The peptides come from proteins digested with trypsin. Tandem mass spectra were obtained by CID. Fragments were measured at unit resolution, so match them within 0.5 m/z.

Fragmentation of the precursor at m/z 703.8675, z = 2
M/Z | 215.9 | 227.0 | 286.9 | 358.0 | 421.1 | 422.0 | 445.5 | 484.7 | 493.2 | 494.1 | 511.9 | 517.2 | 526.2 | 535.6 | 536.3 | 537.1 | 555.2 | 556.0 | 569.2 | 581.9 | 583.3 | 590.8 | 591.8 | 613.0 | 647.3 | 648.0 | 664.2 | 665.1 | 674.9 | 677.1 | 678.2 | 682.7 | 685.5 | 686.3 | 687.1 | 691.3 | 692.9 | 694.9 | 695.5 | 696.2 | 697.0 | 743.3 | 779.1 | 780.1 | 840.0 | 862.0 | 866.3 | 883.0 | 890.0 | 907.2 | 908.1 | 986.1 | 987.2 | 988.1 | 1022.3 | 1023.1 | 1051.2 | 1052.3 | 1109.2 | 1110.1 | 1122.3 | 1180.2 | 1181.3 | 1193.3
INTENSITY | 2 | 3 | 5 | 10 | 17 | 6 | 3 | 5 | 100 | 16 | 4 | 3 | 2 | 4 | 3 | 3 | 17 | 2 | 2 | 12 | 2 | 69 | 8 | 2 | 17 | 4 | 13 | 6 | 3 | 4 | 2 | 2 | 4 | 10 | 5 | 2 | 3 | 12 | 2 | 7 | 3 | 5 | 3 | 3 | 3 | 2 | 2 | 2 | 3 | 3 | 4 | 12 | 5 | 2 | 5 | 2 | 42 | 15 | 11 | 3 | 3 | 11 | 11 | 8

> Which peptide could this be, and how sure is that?
ILASDQDKDFVR
P(correct): 0.99

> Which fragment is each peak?
590.8: y10++; 555.2: y9++; 647.3: y11++ or y5-NH3; 421.1: y3; 664.2: y5; 694.9: prec-H2O++; 986.1: b9; 1180.2: y10; 1109.2: y9; 1181.3: y10 13C; 422.0: y3 13C; 665.1: y5 13C; 987.2: b9 13C; 1022.3: y8; 743.3: b7; 227.0: b2; 536.3: y4; 907.2: y7; 779.1: y6; 1110.1: y9 13C; 1023.1: y8 13C